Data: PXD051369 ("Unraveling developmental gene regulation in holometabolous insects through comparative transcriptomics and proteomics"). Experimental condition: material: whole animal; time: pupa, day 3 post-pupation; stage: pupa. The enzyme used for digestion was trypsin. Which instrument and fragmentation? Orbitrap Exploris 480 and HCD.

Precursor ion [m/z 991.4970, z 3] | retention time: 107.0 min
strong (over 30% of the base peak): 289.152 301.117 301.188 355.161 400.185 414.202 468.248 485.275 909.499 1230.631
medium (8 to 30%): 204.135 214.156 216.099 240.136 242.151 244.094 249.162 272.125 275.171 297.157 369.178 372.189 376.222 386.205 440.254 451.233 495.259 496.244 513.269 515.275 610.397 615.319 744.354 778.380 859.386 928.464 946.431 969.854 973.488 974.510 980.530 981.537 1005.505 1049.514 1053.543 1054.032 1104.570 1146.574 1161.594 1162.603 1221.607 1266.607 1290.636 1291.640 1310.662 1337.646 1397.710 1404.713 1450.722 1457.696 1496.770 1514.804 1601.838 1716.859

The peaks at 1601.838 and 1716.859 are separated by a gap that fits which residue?
Difference 115.021, in line with aspartate (D) (residue mass 115.027).

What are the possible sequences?
#1 VGDQLPAADLFEDSPANKVNIC(cam)ELTAGK (confident, 99%)

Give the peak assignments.
204.135 y2 | 240.136 PAA internal | 272.125 b3 | 275.171 y3 | 301.117 GDQ internal | 355.161 PAAD internal | 372.189 a4 | 376.222 y4 | 400.185 b4 | 414.202 GDQL internal | 468.248 PAADL internal | 485.275 a5 | 495.259 b5-H2O | 496.244 b5-NH3 | 513.269 b5 | 615.319 PAADLF internal | 778.380 y7 | 1005.505 y9 | 1053.543 y19^2 | 1104.570 y10 | 1146.574 y21^2 | 1221.607 y23-H2O^2 | 1230.631 y23^2 | 1290.636 b24-NH3^2 | 1496.770 y14-H2O | 1514.804 y14 | 1601.838 y15 | 1716.859 y16

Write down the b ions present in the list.
b3, b4 and b5.

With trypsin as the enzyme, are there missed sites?
1, after K18.

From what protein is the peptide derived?
Peroxiredoxin-5 (732921, Q1HQ45), residues 36 to 63.

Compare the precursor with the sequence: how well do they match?
Theory gives m/z 991.4938; the error is then +3.2 ppm.